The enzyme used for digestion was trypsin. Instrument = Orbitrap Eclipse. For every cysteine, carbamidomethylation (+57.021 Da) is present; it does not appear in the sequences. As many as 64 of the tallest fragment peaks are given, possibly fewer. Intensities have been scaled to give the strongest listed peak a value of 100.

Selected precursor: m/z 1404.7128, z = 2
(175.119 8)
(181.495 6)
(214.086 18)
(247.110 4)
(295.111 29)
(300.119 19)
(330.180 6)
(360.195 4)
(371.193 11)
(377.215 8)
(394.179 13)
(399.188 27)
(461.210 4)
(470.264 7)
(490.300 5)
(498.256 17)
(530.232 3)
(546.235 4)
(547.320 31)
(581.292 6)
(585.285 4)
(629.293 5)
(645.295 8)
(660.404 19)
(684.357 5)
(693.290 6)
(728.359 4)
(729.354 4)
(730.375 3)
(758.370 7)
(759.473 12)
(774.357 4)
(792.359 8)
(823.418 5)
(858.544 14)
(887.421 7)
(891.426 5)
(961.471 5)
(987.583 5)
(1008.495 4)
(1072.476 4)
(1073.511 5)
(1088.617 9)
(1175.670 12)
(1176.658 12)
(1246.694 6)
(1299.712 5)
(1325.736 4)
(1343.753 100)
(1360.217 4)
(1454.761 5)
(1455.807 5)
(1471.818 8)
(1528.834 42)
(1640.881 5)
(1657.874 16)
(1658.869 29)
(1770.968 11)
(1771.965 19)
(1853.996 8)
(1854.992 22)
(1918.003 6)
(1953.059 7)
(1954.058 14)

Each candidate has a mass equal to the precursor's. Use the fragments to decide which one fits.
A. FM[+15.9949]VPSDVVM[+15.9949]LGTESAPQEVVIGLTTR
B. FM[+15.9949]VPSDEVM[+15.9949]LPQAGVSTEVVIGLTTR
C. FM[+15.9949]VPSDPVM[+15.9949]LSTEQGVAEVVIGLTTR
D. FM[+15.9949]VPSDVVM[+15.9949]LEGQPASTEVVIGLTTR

Candidate D. b and y ions matched to peaks: 16 for A, 13 for B, 12 for C and 21 for D.

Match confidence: 0.99
Marked peaks: 175.119 y1 | 247.110 M[+15.9949]V internal | 295.111 b2 | 300.119 PSD internal | 330.180 b3-CH4SO | 360.195 VM[+15.9949]L internal | 377.215 y3 | 394.179 b3 | 399.188 VPSD internal | 461.210 DVVM[+15.9949] internal | 490.300 y4 | 498.256 PSDVV internal | 547.320 y5 | 585.285 PASTEV internal | 629.293 b6-CH4SO | 645.295 PSDVVM[+15.9949] internal | 660.404 y6 | 693.290 b6 | 728.359 b7-CH4SO | 759.473 y7 | 792.359 b7 | 858.544 y8 | 891.426 b8 | 987.583 y9 | 1175.670 y11 | 1246.694 y12 | 1325.736 y13-H2O | 1343.753 y13 | 1471.818 y14 | 1528.834 y15 | 1657.874 y16 | 1658.869 y16 13C | 1770.968 y17 | 1771.965 y17 13C | 1853.996 y18-CH4SO | 1918.003 y18 | 1953.059 y19-CH4SO | 1954.058 y19-CH4SO 13C